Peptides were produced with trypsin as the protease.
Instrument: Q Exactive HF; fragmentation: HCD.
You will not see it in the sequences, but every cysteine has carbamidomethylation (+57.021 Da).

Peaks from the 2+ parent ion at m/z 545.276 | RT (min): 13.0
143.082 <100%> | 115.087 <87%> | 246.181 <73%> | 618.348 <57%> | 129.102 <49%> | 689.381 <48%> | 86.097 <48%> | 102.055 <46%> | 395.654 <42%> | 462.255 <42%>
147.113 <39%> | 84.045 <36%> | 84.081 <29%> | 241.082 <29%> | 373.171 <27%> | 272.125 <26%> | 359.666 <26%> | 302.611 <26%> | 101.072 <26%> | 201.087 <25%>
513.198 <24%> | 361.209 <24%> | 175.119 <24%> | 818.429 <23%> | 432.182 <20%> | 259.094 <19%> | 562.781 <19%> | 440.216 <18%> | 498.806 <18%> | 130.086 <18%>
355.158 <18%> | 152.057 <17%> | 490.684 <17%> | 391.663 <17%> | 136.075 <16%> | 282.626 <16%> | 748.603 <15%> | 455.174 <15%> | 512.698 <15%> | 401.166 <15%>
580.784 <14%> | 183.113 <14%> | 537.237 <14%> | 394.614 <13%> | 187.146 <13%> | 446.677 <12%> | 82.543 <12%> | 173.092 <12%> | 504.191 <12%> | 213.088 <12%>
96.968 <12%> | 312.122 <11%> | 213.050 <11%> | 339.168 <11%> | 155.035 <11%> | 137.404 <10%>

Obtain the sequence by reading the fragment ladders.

The precursor, m/z 545.276 with charge state 2+, has neutral mass 1088.537 Da.

Beginning at water plus a proton (19.018), read the y ions from the C-terminus:
y1 147.113: +128.095 = K
y2 246.181: +99.068 = V
y3 361.209: +115.028 = D
y4 462.255: +101.046 = T
y ion 618.348: +156.093 = a gap consistent with R, or G + V
y ion 689.381: +71.033 = A
y ion 818.429: +129.048 = E
MH+ exceeds the last y ion by 271.12, corresponding to a gap consistent with D + R

b series from the N-terminal end, starting value H+ (1.007):
b2 143.082: +142.075 = a gap consistent with A + A
b3 272.125: +129.043 = E
b4 401.166: +129.041 = E

Partial sequence: [gap 142.075]EEA[gap 156.093]TDVK.

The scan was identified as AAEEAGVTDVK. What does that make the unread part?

The gap of 142.075 is AA, calculated 142.074.
The gap of 156.093 is GV, calculated 156.090.
The whole peptide comes to 1088.535 Da, against 1088.537 measured.

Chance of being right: 99%
Labelled peaks:
84.045  Imm-E-H2O
84.081  Imm-K-NH3
102.055  Imm-E
115.087  a2
129.102  y1-H2O
130.086  y1-NH3
143.082  b2
147.113  y1
246.181  y2
272.125  b3
361.209  y3
373.171  a4
401.166  b4
462.255  y4
618.348  y6
689.381  y7
818.429  y8